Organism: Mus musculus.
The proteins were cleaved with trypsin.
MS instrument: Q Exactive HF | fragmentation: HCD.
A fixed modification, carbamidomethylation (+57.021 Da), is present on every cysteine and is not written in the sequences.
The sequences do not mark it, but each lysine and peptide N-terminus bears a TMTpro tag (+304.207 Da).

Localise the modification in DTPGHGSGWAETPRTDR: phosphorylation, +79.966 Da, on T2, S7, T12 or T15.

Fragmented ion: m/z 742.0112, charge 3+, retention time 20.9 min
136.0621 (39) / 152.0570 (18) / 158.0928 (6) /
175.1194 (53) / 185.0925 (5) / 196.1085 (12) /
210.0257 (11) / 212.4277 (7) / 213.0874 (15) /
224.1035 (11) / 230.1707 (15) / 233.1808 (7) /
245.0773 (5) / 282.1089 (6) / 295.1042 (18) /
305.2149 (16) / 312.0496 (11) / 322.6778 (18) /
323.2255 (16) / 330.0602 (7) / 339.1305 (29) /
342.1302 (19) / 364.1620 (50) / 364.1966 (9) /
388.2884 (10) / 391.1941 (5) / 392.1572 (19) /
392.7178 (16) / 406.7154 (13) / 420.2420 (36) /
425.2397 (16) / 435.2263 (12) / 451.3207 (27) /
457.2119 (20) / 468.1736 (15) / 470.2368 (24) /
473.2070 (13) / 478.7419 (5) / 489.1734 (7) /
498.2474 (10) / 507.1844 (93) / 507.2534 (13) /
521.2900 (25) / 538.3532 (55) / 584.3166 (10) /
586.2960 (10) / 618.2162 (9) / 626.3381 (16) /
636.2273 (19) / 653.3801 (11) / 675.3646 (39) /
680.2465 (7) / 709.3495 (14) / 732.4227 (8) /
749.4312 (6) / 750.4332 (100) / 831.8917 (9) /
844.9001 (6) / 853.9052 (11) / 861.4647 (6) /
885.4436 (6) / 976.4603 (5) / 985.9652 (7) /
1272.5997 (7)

The signal assigned to y5²⁺ at 322.6778 and y3 at 391.1941 is compatible with T12 and not with T15. On the basis of b7²⁺ at 478.7419 and b8²⁺ at 507.2534, the site that fits is T12, not S7. The evidence from b8²⁺ at 507.2534, b2 at 521.2900 and b4 at 675.3646 fits T12 and not T2. The modified site is T12, giving DTPGHGSGWAET[Phospho]PRTDR.

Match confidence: 0.95
Marked peaks:
158.0928 → y1-NH3
175.1194 → y1
305.2149 → whole tag
322.6778 → y5²⁺
364.1966 → y6-H3PO4²⁺
391.1941 → y3
406.7154 → b5²⁺
420.2420 → b1
435.2263 → b6²⁺
470.2368 → internal-PRTD
478.7419 → b7²⁺
498.2474 → b8-H2O²⁺
507.2534 → b8²⁺
521.2900 → b2
626.3381 → y5-H2O
675.3646 → b4
709.3495 → precursor-H3PO4³⁺
853.9052 → y16-H3PO4²⁺
976.4603 → b16-H3PO4²⁺